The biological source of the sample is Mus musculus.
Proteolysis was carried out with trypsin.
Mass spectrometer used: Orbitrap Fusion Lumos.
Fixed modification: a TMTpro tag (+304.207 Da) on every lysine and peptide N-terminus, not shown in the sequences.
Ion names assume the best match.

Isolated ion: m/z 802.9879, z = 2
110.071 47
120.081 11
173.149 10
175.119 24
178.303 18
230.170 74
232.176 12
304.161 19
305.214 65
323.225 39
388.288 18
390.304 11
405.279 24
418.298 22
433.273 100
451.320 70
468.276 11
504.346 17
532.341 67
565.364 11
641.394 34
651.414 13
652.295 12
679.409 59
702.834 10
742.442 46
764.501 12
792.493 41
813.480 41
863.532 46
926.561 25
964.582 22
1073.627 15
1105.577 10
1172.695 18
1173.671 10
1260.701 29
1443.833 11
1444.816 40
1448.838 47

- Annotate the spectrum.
  y1 +K = 451.320; y2 +W[Trp->Kynurenin] = 641.394; y3 +T = 742.442; y4 +A = 813.480; y5 +L = 926.561; y6 +F = 1073.627; y7 +V = 1172.695; b1 +Q = 433.273; b2 +V = 532.341; b3 +F = 679.409; b4 +L = 792.493; b5 +A = 863.532; b6 +T = 964.582; a1 = 405.279; a2 = 504.346; a3 = 651.414; a4 = 764.501; immonium F = 120.081; whole tag = 305.214

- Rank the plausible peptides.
  QVFLATW[Trp->Kynurenin]K 90%

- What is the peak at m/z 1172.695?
  You are looking at y7 at m/z 1172.695, which corresponds to the last 7 residues (VFLATWK), charge 1+.

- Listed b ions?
  b1, b2, b3, b4, b5 and b6.